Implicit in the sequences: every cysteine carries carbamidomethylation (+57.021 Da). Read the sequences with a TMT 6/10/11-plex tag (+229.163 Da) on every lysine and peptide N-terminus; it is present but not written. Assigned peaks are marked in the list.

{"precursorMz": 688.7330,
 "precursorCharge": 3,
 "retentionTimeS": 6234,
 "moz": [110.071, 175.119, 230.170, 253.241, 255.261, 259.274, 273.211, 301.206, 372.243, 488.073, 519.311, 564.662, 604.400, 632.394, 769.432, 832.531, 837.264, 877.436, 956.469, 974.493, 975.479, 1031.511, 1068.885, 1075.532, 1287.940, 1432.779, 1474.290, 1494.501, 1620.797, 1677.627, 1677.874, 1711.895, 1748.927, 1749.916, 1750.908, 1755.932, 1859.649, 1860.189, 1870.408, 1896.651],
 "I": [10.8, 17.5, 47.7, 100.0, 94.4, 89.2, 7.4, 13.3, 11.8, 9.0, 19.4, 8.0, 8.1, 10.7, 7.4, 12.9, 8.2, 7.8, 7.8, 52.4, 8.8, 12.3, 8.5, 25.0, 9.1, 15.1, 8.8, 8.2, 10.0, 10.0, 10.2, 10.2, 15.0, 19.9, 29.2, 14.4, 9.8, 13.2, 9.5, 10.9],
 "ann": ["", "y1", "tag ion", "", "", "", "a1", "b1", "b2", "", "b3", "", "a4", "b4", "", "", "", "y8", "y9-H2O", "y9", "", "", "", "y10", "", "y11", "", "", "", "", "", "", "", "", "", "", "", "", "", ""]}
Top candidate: AAFIKTPTGETLSNR
Confidence in the match: near certain
Could also be: none found
Modified residues: only the fixed ones; Chemical formula: C86[13C]8H156N22[15N]2O27; Precursor error: -0.4 ppm; Intensity explained: 30%; Bond coverage: 8 of 14; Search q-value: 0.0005; Protein: Radial spoke head protein 9 homolog (MGAL_10B012726, A0A8B6GLW0); Protein positions: 199-213; Taxon: Mytilus galloprovincialis

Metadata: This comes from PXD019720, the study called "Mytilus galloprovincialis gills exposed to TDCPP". Species sampled: Mytilus galloprovincialis. The sample: run type: fraction series; material: gills; mixed conditions: control, solvent control (acetone) and TDCPP 10 µg/L at 7 and 28 days; extract: high pH reversed-phase peptide fraction; fraction: fraction 8. Peptides were produced with trypsin as the protease. The data come from LTQ Orbitrap Elite.